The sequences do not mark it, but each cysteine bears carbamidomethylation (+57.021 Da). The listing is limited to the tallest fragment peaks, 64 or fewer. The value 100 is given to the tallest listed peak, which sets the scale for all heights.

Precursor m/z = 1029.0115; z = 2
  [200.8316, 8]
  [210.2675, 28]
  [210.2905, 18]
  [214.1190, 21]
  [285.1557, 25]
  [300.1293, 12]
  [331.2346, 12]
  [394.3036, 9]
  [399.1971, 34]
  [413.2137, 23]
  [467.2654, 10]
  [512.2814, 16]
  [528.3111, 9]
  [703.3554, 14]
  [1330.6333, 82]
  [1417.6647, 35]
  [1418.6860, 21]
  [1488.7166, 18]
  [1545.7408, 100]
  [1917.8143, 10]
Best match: VNANIGASPNSSEINEELAK (prob. 0.90)
Modified residues: none; Monoisotopic mass: 2056.0073 Da; Error: +0.6 ppm; Backbone bonds with an ion: 9 of 19
Peak labels: 1545.7408 -> y15 | 1330.6333 -> y12 | 1417.6647 -> y13 | 399.1971 -> b4 | 285.1557 -> b3 | 413.2137 -> int. NANI | 214.1190 -> b2 | 1488.7166 -> y14 | 512.2814 -> b5 | 703.3554 -> y6 | 331.2346 -> y3 | 300.1293 -> int. NAN

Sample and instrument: Organisms in this study: Synechococcus sp. and Picosynechococcus sp. PCC 7002. Sample conditions: strain: PCC 7002; material: cells; medium: A+ medium, 37 °C, continuous light; treatment: biotin-phenol 2.5 mM 30 min then H2O2 10 mM 1 min (APEX2 labelling); extract: streptavidin enrichment of biotinylated proteins, on-bead trypsin digest. The enzyme used for digestion was trypsin. What were the spectra measured on? Q Exactive HF-X. Fragment peaks have been charge-reduced to 1+ wherever their charge could be determined.